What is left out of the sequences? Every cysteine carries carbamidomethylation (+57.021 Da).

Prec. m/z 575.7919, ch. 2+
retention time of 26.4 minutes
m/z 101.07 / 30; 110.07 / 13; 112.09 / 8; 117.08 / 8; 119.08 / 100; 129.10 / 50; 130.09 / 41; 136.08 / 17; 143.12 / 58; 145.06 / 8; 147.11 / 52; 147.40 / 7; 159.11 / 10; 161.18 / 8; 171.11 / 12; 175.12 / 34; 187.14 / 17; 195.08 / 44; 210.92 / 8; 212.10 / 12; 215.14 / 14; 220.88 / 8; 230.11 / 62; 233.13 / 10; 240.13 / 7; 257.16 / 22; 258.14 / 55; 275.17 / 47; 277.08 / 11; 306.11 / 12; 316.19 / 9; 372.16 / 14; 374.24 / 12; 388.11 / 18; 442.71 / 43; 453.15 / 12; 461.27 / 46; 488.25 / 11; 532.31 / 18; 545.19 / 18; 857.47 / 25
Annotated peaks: y1 +K at 147.11, y2 +Q at 275.17, y3 +V at 374.24, y4 +S at 461.27, y5 +A at 532.31, b2 +TQ at 230.11, y1-H2O at 129.10, y1-NH3 at 130.09, y2-H2O at 257.16, y2-NH3 at 258.14, y8-CH4SO at 857.47, b2-H2O at 212.10, immonium Q at 101.07
Candidate sequences:
* TQEM[Oxidation]IASVQK (prob. 99%)
Calculated mass: 1149.5700 Da | Explained intensity: 47% | Source protein: Sec translocon accessory complex subunit YajC (HMPREF9195_00362, A0AA87NVK5) | Residues whose order the peaks leave open: T1-Q2, E3-I5

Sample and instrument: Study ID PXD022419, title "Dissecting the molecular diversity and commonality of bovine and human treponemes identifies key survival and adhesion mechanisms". Conditions of this sample: material: cell pellet. Proteins were digested with trypsin. Acquisition instrument: Q Exactive.